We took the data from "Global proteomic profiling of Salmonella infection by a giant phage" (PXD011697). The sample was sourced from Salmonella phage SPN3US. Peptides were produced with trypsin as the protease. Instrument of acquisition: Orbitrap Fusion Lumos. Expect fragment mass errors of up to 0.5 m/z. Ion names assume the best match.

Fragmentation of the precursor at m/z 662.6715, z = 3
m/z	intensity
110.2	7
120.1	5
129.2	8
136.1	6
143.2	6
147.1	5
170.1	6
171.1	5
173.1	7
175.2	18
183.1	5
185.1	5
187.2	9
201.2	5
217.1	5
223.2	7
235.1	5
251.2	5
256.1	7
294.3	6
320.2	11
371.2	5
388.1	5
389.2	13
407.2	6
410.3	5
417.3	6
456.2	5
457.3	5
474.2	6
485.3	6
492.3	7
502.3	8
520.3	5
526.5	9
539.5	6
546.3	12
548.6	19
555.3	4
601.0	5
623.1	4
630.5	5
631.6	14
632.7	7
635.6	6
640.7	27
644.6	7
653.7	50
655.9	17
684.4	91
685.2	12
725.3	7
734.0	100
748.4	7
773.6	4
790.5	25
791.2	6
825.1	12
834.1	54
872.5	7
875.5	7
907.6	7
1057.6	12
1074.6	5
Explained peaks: {"y1 +R": 175.2, "y3 +LE": 417.3, "y4 +E": 546.3, "y6 +SD": 748.4, "y9 +PIV": 1057.6, "y11²⁺ +PR": 655.9, "y12²⁺ +G": 684.4, "y13²⁺ +V": 734.0, "y14²⁺ +L": 790.5, "y15²⁺ +S": 834.1, "y16²⁺ +M(ox)": 907.6, "b2 +GD": 173.1, "b3 +M(ox)": 320.2, "b4 +S": 407.2, "b5 +L": 520.3, "y15-H2O²⁺": 825.1, "b4-H2O": 389.2, "b5-H2O": 502.3}
Call: GDM(ox)SLVGPRPIVSDELER (confidence 99%)
PTMs: oxidation on M3; Backbone bonds with an ion: 11 of 17; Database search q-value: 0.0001; Measured neutral mass: 1984.993 Da; Order not shown by the fragments: G1-D2, P8-R9, P10-V12, S13-D14, L16-E17